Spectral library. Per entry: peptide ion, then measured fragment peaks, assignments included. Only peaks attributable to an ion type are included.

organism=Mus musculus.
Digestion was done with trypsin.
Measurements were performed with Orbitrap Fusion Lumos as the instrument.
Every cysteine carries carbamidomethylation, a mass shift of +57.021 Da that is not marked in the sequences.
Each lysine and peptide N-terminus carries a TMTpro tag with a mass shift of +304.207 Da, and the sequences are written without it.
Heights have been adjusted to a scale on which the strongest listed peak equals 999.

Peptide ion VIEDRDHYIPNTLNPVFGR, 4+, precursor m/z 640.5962
120.080,"999" immonium F
1445.769,"491" b9
1332.684,"479" b8
575.329,"330" y5
1169.622,"320" b7
175.118,"309" y1
689.372,"280" y6
136.075,"273" immonium Y
1304.690,"240" a8
305.214,"228" tag ion
110.071,"184" immonium H
1417.772,"170" a9
1739.899,"91" b12-H2O
1656.864,"82" b11
295.139,"73" PNT-H2O internal
379.208,"71" y3
1032.562,"66" b6
313.150,"66" PNT internal
Conf.: secure

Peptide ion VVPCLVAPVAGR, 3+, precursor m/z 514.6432
503.351,"999" b2
499.299,"595" y5
570.336,"460" y6
404.283,"438" b1
760.434,"389" b4
669.403,"236" y7
782.489,"152" y8
250.153,"122" y5^2+
873.518,"109" b5
305.214,"107" tag ion
258.091,"102" PC internal
175.119,"101" y1
230.096,"98" PC-CO internal
169.133,"94" VP-CO internal
303.177,"93" y3
402.246,"91" y4
376.288,"83" a1
732.440,"81" a4
268.165,"80" VAP internal
197.128,"73" VP internal
482.272,"66" y5-NH3
286.151,"65" y3-NH3
942.518,"56" y9
158.092,"48" y1-NH3
371.175,"40" PCL internal
475.356,"39" a2
845.523,"35" a5
169.097,"33" AP internal
553.309,"27" y6-NH3
Conf.: secure

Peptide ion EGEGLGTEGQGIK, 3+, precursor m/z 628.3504
451.319,"999" y1
677.341,"803" b4
621.424,"436" y3
305.214,"343" tag ion
790.425,"305" b5
847.445,"256" b6
620.320,"232" b3
434.255,"182" b1
564.403,"174" y2
762.430,"160" a5
491.277,"115" b2
930.480,"106" b7-H2O
659.330,"93" b4-H2O
948.494,"71" b7
806.505,"66" y5
732.455,"50" y4-NH3
243.108,"47" GQG internal
1077.535,"43" b8
592.324,"39" a3
Conf.: secure